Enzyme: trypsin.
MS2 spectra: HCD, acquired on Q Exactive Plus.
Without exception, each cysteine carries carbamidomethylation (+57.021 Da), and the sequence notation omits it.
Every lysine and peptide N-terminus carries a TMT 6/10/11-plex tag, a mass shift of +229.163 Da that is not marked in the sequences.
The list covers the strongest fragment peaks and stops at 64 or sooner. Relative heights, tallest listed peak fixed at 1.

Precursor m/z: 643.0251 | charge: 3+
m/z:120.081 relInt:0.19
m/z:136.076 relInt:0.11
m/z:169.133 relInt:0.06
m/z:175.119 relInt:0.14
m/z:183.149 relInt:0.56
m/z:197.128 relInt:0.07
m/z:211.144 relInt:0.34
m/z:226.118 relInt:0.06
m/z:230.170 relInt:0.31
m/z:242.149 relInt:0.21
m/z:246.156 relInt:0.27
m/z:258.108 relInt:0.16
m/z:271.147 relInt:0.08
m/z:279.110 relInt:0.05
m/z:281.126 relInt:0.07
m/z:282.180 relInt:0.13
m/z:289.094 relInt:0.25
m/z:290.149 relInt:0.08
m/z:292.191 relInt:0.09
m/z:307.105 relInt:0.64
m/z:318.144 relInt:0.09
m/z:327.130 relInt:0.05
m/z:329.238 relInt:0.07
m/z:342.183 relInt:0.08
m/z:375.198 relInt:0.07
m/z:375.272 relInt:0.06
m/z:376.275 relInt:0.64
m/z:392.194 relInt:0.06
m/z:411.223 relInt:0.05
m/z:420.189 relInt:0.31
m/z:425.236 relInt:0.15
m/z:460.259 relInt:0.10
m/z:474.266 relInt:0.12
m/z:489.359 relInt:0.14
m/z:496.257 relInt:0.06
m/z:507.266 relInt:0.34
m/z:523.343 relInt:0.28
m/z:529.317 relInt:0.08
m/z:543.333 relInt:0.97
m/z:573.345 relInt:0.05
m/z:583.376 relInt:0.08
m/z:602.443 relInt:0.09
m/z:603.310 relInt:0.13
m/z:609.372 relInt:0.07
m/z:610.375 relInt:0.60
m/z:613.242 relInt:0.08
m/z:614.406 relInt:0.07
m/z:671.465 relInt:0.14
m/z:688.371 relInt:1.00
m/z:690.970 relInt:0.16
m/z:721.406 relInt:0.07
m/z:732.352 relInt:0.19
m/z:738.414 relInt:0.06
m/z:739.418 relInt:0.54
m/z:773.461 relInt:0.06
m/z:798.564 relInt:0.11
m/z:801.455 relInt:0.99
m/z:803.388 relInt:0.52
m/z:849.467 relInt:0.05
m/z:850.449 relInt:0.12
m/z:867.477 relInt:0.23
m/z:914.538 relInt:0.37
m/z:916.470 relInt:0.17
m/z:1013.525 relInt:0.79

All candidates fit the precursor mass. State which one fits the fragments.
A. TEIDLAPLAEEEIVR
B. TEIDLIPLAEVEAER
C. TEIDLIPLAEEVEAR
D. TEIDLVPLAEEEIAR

TEIDLIPLAEEVEAR, listed as C. Per candidate, the matched b and y ions number 5 for A, 13 for B, 15 for C and 6 for D.

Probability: 99%
What each peak is: 175.119 [y1], 230.170 [cleaved tag], 246.156 [y2], 282.180 [internal PLA], 375.198 [y3], 411.223 [internal PLAE], 460.259 [b2], 474.266 [y4], 507.266 [y9²⁺], 573.345 [b3], 603.310 [y5], 688.371 [b4], 732.352 [y6], 773.461 [a5], 801.455 [b5], 803.388 [y7], 914.538 [b6], 916.470 [y8], 1013.525 [y9]